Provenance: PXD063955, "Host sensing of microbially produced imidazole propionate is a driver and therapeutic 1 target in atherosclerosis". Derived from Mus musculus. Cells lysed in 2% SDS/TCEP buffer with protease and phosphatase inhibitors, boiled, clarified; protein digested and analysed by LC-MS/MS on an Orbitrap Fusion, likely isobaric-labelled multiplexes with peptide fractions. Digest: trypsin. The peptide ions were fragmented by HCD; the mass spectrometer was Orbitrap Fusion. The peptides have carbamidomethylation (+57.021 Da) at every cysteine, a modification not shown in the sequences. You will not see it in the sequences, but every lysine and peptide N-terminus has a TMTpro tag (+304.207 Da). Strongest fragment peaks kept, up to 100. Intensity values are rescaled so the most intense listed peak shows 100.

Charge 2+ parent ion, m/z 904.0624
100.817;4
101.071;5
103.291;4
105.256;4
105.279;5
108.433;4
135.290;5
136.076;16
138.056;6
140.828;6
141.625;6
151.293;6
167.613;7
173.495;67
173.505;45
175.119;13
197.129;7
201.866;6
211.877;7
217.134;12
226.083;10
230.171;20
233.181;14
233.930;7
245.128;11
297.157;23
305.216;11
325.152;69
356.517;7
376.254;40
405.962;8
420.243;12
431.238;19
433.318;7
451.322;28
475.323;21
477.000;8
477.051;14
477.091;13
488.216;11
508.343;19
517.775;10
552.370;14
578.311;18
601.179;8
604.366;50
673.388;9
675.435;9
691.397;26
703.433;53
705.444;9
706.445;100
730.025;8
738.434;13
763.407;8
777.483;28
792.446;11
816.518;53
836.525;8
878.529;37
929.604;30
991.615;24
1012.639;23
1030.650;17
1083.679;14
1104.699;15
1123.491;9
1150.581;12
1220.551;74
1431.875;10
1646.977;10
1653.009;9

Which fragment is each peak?
451.322 [y1] | 508.343 [y2] | 706.445 [y4] | 777.483 [y5] | 878.529 [y6] | 991.615 [y7] | 1104.699 [y8] | 1431.875 [y11] | 376.254 [b1] | 475.323 [b2] | 604.366 [b3] | 703.433 [b4] | 816.518 [b5] | 929.604 [b6] | 1030.650 [b7] | 1012.639 [b7-H2O] | 1083.679 [b8-H2O] | 675.435 [a4] | 305.216 [whole tag]

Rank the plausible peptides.
1. AVEVLLTAPTGK: 0.99

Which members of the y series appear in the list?
y1, y2, y4, y5, y6, y7, y8 and y11.